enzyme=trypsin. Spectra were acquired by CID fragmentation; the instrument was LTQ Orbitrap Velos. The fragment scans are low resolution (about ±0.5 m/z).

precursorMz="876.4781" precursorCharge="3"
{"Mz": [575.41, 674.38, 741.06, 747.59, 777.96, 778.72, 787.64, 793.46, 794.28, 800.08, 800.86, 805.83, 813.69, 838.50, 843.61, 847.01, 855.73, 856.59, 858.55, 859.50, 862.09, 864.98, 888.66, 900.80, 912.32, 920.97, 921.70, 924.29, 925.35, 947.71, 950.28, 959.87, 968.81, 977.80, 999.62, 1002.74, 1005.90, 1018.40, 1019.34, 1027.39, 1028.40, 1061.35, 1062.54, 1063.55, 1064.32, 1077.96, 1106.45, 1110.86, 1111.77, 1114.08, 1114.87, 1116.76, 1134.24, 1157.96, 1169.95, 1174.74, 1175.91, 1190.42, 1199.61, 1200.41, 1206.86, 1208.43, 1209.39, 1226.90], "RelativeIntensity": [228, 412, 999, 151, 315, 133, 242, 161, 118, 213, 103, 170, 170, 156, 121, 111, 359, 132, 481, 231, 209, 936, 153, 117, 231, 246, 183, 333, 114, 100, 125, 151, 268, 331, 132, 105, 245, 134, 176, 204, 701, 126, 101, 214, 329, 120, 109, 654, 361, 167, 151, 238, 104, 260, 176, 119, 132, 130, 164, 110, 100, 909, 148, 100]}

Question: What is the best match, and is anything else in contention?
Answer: VLTSTAGVVHIQASFNNTIVTIADR
Probability correct: 0.99

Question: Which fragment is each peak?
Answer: 575.41: y5; 674.38: y6; 787.64: y7; 888.66: y8; 1002.74: y9; 1116.76: y10; 900.80: y16++; 950.28: y17++; 999.62: y18++; 1028.40: y19++; 1157.96: y22++; 1208.43: y23++; 1206.86: b12; 813.69: b16++; 977.80: b19++; 1027.39: b20++; 1077.96: b21++; 1134.24: b22++; 1169.95: b23++

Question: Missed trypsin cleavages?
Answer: None present.

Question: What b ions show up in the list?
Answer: b12, b16, b19, b20, b21, b22 and b23.